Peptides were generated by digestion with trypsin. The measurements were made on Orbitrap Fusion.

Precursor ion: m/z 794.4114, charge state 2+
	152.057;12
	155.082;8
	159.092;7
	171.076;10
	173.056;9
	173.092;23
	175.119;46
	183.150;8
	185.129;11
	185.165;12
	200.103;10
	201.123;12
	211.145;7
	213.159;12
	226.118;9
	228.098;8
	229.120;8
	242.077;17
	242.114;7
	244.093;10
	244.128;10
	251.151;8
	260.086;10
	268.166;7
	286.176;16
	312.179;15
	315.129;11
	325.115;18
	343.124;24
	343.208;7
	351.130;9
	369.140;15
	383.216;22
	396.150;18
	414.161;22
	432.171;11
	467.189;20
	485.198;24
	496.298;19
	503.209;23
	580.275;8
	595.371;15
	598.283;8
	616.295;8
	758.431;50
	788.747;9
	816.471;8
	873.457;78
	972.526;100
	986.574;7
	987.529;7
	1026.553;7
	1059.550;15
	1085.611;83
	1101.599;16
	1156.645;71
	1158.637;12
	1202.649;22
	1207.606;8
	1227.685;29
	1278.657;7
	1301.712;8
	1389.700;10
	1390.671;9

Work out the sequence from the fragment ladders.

At charge 2+, a precursor m/z of 794.4114 gives a neutral mass of 1586.808 Da.

With water plus a proton (19.018) as the starting point, the y ladder from the C-terminus reads:
y1 175.119: +156.101 = R
y2 312.179: +137.060 = H
y3 383.216: +71.037 = A
y4 496.298: +113.082 = L/I
y5 595.371: +99.073 = V
y6 758.431: +163.060 = Y
y7 873.457: +115.026 = D
y8 972.526: +99.069 = V
y9 1085.611: +113.085 = L/I
y10 1156.645: +71.034 = A
y11 1227.685: +71.040 = A
Mass difference, last y ion to MH+: 360.13 = unidentified residues

In the b series, reading runs from the N-terminus and begins at a proton (1.007):
b2 173.056: +172.049 = a gap (could be D + G, in either order)
b3 260.086: +87.030 = S
b5 432.171: +172.085 = a gap (could be A + T, in either order)
b6 503.209: +71.038 = A
b7 616.295: +113.086 = L/I

b 260.086 plus y 1227.685 differs from the neutral mass plus two protons by 101.05 = T

Reading, N- to C-terminus: <gap 172.049>STAALVDYVLAHR (unresolved stretches are given as masses). L = Leu or Ile.

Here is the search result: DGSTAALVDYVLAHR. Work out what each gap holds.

Gap 172.049 -> DG (172.048)
Total: 1586.805 Da calculated, 1586.808 Da from the precursor.

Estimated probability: 0.99
Interpreted peaks: 972.526 y8, 1085.611 y9, 873.457 y7, 1156.645 y10, 758.431 y6, 175.119 y1, 1227.685 y11, 485.198 b6-H2O, 343.124 b4-H2O, 173.092 int(TA), 503.209 b6, 414.161 b5-H2O, 383.216 y3, 496.298 y4, 242.077 b3-H2O, 595.371 y5, 312.179 y2, 185.165 int(LV-CO), 213.159 int(LV), 185.129 int(AL), 432.171 b5, 244.128 int(TAA), 260.086 b3, 173.056 b2, 226.118 int(TAA-H2O), 616.295 b7, 155.082 int(TA-H2O), 598.283 b7-H2O